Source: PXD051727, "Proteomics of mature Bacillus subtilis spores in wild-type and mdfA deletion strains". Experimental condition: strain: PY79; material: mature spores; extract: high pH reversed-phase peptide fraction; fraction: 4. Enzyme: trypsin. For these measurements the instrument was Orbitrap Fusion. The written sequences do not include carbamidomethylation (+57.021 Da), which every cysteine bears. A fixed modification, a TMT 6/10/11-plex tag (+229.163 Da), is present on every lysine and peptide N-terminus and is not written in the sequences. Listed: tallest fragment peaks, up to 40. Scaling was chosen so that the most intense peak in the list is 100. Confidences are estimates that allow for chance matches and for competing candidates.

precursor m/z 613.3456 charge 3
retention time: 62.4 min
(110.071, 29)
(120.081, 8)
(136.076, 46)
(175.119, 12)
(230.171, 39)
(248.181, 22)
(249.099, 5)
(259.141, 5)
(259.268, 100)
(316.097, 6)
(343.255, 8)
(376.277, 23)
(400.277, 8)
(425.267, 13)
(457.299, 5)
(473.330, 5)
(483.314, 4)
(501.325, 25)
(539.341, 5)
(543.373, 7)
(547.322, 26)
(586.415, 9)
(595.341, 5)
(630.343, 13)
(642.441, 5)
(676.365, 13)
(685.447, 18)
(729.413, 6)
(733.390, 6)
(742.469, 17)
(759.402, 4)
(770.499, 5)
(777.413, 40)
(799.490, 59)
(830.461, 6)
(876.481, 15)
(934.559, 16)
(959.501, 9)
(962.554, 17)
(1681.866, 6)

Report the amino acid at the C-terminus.
Arginine, symbol R.

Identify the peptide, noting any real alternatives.
IGTIAGGYVTEGTITR [99%]

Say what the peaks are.
136.076: imm(Y), 175.119: y1+, 230.171: intact tag, 259.141: y2-NH3+, 343.255: b1+, 400.277: b2+, 473.330: a3+, 483.314: b3-H2O+, 501.325: b3+, 547.322: y5+, 676.365: y6+, 685.447: b5+, 742.469: b6+, 759.402: y7-H2O+, 777.413: y7+, 799.490: b7+, 876.481: y8+, 934.559: a8+, 962.554: b8+

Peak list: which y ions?
y1, y5, y6, y7 and y8.

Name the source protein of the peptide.
Translation initiation factor IF-2 (infB, P17889), residues 637 to 652.